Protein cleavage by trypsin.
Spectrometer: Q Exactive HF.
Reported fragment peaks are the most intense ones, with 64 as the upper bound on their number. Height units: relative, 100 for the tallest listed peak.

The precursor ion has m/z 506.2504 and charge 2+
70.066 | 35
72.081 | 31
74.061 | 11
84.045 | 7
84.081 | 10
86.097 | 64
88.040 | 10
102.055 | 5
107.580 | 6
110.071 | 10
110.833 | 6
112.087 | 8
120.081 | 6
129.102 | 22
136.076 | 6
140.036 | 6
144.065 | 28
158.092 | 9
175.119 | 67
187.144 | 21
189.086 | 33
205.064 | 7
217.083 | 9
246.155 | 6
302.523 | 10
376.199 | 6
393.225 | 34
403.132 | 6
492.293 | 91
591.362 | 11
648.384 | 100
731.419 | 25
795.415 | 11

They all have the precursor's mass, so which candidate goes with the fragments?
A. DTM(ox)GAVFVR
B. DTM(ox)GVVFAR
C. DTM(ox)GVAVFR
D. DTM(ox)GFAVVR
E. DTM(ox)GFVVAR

B
Matched fragment ions of the b and y series: 5 for A, 8 for B, 6 for C, 5 for D and 6 for E.

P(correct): 0.99
Annotation: {"175.119": "y1", "246.155": "y2", "393.225": "y3", "492.293": "y4", "591.362": "y5", "648.384": "y6", "795.415": "y7", "217.083": "b2", "158.092": "y1-NH3", "376.199": "y3-NH3", "731.419": "y7-CH4SO", "403.132": "b4-H2O", "88.040": "a1", "189.086": "a2", "205.064": "int. M(ox)G", "72.081": "immonium V", "74.061": "immonium T", "112.087": "immonium R-NH3", "120.081": "immonium F"}